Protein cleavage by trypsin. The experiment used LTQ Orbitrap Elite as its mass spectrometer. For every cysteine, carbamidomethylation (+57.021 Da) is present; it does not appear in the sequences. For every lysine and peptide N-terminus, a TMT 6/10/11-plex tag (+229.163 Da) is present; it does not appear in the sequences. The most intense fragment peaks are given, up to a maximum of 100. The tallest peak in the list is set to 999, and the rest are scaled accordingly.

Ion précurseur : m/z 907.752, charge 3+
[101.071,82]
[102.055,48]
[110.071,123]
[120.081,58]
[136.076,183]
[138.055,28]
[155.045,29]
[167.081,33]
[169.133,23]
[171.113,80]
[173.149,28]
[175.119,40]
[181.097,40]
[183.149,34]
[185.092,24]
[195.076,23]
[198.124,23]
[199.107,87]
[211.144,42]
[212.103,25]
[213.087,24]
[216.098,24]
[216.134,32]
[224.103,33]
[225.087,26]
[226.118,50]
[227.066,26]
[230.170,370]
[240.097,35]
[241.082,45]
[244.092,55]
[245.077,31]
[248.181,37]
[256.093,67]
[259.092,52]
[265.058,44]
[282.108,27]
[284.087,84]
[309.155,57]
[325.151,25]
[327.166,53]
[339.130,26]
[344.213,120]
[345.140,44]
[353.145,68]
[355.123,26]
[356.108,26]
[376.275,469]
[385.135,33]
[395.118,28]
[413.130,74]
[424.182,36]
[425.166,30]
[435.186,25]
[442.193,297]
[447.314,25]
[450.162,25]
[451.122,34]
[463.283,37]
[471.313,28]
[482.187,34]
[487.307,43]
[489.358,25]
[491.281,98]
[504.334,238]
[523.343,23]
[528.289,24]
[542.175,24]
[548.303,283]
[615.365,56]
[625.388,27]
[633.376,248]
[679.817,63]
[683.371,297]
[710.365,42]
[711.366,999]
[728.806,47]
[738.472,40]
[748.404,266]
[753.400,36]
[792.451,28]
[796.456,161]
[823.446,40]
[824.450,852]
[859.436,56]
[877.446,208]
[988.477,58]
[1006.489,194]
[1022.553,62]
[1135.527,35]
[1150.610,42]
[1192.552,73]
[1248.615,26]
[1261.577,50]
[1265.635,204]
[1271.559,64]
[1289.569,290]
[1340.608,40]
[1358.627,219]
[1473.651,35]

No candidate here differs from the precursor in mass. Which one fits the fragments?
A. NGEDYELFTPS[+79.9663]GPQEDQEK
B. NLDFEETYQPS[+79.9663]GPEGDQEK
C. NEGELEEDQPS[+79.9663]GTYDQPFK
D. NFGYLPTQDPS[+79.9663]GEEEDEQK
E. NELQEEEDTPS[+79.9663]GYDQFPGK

It's D: NFGYLPTQDPS[+79.9663]GEEEDEQK. Ion matches (b and y): 5 for A, 4 for B, 3 for C, 17 for D and 2 for E.

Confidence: very high
Explained peaks: [(711.366, "b(4)"), (824.450, "b(5)"), (376.275, "y(1)"), (230.170, "tag ion"), (442.193, "int. PTQD"), (683.371, "a(4)"), (548.303, "b(3)"), (748.404, "y(4)"), (633.376, "y(3)"), (504.334, "y(2)"), (1358.627, "y(10)-H3PO4"), (877.446, "y(5)"), (1265.635, "b(9)"), (1006.489, "y(6)"), (136.076, "immonium Y"), (796.456, "a(5)"), (344.213, "b(1)"), (491.281, "b(2)"), (199.107, "int. PT"), (101.071, "immonium Q"), (171.113, "int. PT-CO"), (1192.552, "y(8)"), (679.817, "y(10)-H3PO4²⁺"), (1022.553, "b(7)"), (988.477, "y(6)-H2O"), (120.081, "immonium F"), (309.155, "int. PTQ-H2O"), (615.365, "y(3)-H2O"), (859.436, "y(5)-H2O"), (244.092, "int. QD"), (327.166, "int. PTQ"), (259.092, "int. EE"), (1261.577, "y(9)-H3PO4"), (102.055, "immonium E"), (728.806, "y(10)²⁺"), (241.082, "int. EE-H2O"), (265.058, "int. PS[+79.9663]"), (345.140, "int. TQD"), (487.307, "y(2)-NH3"), (1150.610, "b(8)"), (211.144, "int. LP"), (181.097, "int. PT-H2O"), (463.283, "a(2)"), (1473.651, "y(11)-H3PO4"), (1135.527, "y(7)"), (451.122, "int. PS[+79.9663]GE"), (183.149, "int. LP-CO"), (245.077, "int. ED"), (227.066, "int. ED-H2O"), (1248.615, "b(9)-NH3"), (213.087, "int. DP"), (185.092, "int. DP-CO"), (216.098, "int. QD-CO")]